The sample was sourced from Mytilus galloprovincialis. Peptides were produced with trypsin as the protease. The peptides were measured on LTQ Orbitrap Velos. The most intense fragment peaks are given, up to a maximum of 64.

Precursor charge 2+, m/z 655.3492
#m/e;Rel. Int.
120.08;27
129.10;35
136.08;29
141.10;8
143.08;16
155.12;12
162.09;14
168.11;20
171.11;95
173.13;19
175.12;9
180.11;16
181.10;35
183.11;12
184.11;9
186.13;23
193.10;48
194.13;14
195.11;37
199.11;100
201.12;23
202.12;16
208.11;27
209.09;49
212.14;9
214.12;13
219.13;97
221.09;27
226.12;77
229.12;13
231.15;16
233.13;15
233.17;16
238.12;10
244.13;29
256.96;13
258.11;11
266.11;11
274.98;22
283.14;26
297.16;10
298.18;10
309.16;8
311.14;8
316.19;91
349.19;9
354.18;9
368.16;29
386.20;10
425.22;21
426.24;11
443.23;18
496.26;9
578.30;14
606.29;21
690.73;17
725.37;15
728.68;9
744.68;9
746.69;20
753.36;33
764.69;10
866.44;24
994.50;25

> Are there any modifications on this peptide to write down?
The answer is no.

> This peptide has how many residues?
12 residues.

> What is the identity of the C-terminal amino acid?
Valine, i.e. V.

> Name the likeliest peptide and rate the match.
AADKGYFIQPTV, 0.99

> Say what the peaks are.
219.13 is y2; 316.19 is y3; 753.36 is b7; 368.16 is internal GYF; 136.08 is Imm-Y; 120.08 is Imm-F; 994.50 is b9; 866.44 is b8; 201.12 is y2-H2O; 606.29 is b6; 425.22 is b5-H2O; 443.23 is b5; 143.08 is b2; 725.37 is a7; 578.30 is a6; 426.24 is y4-H2O; 258.11 is b3; 386.20 is b4; 298.18 is y3-H2O; 496.26 is internal KGYF; 349.19 is internal KGY

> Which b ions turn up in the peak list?
b2, b3, b4, b5, b6, b7, b8 and b9.